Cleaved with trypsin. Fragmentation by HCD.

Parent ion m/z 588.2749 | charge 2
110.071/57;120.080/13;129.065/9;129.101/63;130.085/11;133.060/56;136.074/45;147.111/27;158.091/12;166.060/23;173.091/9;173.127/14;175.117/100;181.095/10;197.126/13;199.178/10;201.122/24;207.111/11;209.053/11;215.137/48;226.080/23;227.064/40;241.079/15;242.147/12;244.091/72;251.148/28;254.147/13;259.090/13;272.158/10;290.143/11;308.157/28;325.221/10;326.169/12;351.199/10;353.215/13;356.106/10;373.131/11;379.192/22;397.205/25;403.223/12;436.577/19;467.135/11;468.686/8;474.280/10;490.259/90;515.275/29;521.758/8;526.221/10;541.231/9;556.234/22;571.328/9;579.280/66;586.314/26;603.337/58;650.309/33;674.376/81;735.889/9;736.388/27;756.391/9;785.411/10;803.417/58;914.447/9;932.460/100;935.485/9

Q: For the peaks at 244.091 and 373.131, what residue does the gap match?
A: That is a gap of 129.040, so it matches glutamate (E) (residue mass 129.043).

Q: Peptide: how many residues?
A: It has 10 residues.

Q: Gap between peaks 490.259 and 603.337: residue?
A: The spacing of 113.078 matches leucine or isoleucine (L/I), whose residue mass is 113.084.

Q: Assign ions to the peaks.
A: 175.117: y1 +R; 290.143: y2 +D; 403.223: y3 +L; 490.259: y4 +S; 603.337: y5 +L; 674.376: y6 +A; 803.417: y7 +E; 932.460: y8 +E; 244.091: b2 +DQ; 373.131: b3 +E; 158.091: y1-NH3; 586.314: y5-NH3; 785.411: y7-H2O; 914.447: y8-H2O; 521.758: y9-H2O^2; 226.080: b2-H2O; 227.064: b2-NH3; 356.106: b3-NH3; 173.127: int LS-CO; 201.122: int LS; 241.079: int EE-H2O; 254.147: int ALS-H2O; 259.090: int EE; 272.158: int ALS

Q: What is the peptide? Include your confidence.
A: DQEEALSLDR
Confidence: near certain, 99%

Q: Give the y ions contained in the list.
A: y1, y2, y3, y4, y5, y6, y7 and y8.

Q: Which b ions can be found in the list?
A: b2 and b3.